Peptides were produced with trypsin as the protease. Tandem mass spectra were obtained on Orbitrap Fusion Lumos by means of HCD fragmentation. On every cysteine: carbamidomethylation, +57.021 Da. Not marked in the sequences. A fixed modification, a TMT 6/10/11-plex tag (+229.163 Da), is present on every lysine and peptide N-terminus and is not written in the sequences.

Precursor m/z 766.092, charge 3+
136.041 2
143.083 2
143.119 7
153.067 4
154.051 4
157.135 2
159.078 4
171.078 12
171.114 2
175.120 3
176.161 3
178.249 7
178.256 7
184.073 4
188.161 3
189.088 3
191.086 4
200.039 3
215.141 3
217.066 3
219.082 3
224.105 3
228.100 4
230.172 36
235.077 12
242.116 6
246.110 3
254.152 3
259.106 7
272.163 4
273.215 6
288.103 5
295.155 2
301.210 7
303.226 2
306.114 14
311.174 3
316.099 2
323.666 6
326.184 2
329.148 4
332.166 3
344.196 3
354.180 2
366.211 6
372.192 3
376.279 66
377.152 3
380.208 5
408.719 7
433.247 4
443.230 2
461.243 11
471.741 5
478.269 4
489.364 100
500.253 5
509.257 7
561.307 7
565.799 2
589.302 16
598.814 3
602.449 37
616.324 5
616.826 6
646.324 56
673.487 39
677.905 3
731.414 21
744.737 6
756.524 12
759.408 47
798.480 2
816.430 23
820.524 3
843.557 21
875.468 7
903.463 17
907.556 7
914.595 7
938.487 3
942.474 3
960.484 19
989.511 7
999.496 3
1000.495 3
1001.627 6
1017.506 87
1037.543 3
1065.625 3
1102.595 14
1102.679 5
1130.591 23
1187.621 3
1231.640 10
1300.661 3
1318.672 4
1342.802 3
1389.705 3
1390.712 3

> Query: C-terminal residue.
Residue: lysine (K).

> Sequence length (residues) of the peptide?
The peptide has 19 residues.

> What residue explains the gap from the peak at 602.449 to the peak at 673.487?
The spacing of 71.038 matches alanine (A), whose residue mass is 71.037.

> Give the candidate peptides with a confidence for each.
ACQGIGSGGITSASM(+15.99)AIIK, 99%

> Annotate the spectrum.
489.364 y2; 1017.506 b9; 376.279 y1; 646.324 b4; 759.408 b5; 673.487 y4; 602.449 y3; 230.172 cleaved tag; 1130.591 b10; 816.430 b6; 731.414 a5; 843.557 y6-CH4SO; 960.484 b8; 903.463 b7; 589.302 b3; 1102.595 a10; 306.114 internal ASM(+15.99); 235.077 internal SM(+15.99); 756.524 y5-CH4SO; 171.078 internal TS-H2O; 461.243 b2; 1231.640 b11; 914.595 y7-CH4SO; 989.511 a9; 301.210 b1; 875.468 a7; 259.106 internal GSGG; 907.556 y6; 561.307 a3; 143.119 internal GI-CO; 1001.627 y8-CH4SO; 273.215 a1; 1102.679 y9-CH4SO; 288.103 internal ASM(+15.99)-H2O; 228.100 internal SAS-H2O; 1318.672 b12; 191.086 internal M(+15.99)A-CO; 433.247 a2; 272.163 internal GIT; 159.078 internal SA; 332.166 internal M(+15.99)AI; 246.110 internal SAS; 219.082 internal M(+15.99)A; 820.524 y5; 1000.495 b9-H2O iso1; 377.152 internal ASM(+15.99)A; 215.141 internal IT; 217.066 internal SM(+15.99)-H2O; 1390.712 b13 iso1; 1389.705 b13; 189.088 internal TS; 1300.661 b12-H2O; 999.496 b9-H2O; 1065.625 y8; 942.474 b8-H2O; 254.152 internal GIT-H2O; 443.230 b2-H2O; 171.114 internal GI